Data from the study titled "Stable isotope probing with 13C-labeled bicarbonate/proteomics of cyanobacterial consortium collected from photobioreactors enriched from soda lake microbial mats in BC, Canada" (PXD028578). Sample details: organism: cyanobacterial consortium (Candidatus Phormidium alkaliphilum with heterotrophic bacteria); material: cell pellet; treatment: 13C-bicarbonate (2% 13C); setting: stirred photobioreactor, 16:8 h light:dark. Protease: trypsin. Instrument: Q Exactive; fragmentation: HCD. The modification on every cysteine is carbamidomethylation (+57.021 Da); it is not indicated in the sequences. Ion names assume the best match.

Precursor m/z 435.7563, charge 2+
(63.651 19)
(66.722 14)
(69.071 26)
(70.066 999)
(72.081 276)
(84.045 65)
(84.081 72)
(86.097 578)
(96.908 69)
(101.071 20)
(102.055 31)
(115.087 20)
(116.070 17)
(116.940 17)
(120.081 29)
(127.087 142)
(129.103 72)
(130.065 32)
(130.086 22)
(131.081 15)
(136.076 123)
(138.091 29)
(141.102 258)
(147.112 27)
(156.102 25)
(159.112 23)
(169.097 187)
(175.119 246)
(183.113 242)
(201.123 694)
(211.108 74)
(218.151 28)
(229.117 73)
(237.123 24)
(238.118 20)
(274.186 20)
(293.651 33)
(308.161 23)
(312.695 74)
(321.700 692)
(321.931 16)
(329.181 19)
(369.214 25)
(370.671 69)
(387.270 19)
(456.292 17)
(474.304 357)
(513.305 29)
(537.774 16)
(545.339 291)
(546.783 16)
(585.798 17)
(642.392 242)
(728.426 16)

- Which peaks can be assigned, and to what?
  175.119 is y1; 274.186 is y2; 387.270 is y3; 474.304 is y4; 545.339 is y5; 642.392 is y6; 321.700 is y6^2; 229.117 is b2; 456.292 is y4-H2O; 312.695 is y6-H2O^2; 211.108 is b2-H2O; 308.161 is b3-H2O; 102.055 is a1; 201.123 is a2; 141.102 is int PA-CO; 169.097 is int PA; 369.214 is int PASL; 70.066 is Imm-P; 72.081 is Imm-V; 84.045 is Imm-E-H2O; 86.097 is Imm-L/I

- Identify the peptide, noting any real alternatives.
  {"EVPASLVR": "confident, 99%"}